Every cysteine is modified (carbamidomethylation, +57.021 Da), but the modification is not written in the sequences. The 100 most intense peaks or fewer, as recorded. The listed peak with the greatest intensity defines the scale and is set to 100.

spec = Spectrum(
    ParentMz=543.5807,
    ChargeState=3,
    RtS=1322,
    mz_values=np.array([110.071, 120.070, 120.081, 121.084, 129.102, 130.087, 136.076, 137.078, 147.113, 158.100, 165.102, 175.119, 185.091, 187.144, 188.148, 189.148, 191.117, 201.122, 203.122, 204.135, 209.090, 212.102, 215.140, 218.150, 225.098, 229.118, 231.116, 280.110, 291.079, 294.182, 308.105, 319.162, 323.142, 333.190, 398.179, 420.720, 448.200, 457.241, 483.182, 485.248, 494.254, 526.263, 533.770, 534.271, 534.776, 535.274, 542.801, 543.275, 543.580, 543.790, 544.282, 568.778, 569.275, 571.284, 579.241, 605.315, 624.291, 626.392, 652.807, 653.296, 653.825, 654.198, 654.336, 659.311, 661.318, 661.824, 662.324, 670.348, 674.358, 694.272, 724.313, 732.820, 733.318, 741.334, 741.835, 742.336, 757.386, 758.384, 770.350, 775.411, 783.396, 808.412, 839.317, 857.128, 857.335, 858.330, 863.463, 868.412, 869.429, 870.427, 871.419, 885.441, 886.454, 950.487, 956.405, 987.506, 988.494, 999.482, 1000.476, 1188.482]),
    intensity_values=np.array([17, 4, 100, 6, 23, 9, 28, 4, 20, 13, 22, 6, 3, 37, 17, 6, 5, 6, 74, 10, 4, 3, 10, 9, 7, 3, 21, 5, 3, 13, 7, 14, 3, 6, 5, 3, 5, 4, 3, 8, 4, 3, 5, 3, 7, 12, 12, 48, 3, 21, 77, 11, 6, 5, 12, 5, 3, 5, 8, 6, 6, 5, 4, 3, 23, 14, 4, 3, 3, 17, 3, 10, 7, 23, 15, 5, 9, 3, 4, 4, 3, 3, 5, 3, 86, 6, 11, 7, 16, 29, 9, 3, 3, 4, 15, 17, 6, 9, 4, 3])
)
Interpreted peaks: 110.071 (H immonium) | 120.081 (F immonium) | 121.084 (F immonium isotope) | 129.102 (y1-H2O) | 130.087 (y1-NH3) | 136.076 (Y immonium) | 137.078 (Y immonium isotope) | 147.113 (y1) | 280.110 (a2) | 294.182 (y2) | 308.105 (b2) | 323.142 (internal GQH) | 457.241 (y3) | 543.580 (precursor^3+) | 568.778 (y9^2+) | 569.275 (y9^2+ isotope) | 571.284 (y4) | 624.291 (y10-NH3^2+) | 652.807 (y11-NH3^2+) | 661.318 (y11^2+) | 661.824 (y11^2+ isotope) | 662.324 (y11^2+ 2nd isotope) | 670.348 (y5) | 732.820 (b12-H2O^2+) | 733.318 (b12-H2O^2+ isotope) | 741.334 (y12^2+) | 741.835 (y12^2+ isotope) | 742.336 (y12^2+ 2nd isotope) | 757.386 (y6) | 758.384 (y6 isotope) | 868.412 (y7-NH3) | 885.441 (y7) | 999.482 (y8) | 1000.476 (y8 isotope)
Peptide call: FCGQHNQSVNYFK
Match probability: 0.99
Modified residues: only the fixed ones
Formula: C72H101N21O21S
Theoretical neutral mass: 1627.7202 Da
Precursor mass error: +0.1 ppm
Cleavages seen: 11 of 12
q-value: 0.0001
From protein: A-kinase anchor protein 13 (Akap13, E9Q394)
Residues: 2063-2075
Precursor neutral mass: 1627.720 Da
Residues whose order the peaks leave open: G3-Q4

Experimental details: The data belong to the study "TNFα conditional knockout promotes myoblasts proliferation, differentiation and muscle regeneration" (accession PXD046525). Sample from Mus musculus. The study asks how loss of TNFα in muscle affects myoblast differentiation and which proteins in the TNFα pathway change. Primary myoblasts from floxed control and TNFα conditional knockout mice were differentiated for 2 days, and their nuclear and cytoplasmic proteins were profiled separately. The sample: material: primary myoblasts; genotype: floxed control (Tnf flox); time: 2 days differentiation; extract: cytoplasmic protein fraction. Protease: trypsin. The instrument in this experiment was Orbitrap Exploris 480; ions were fragmented by HCD.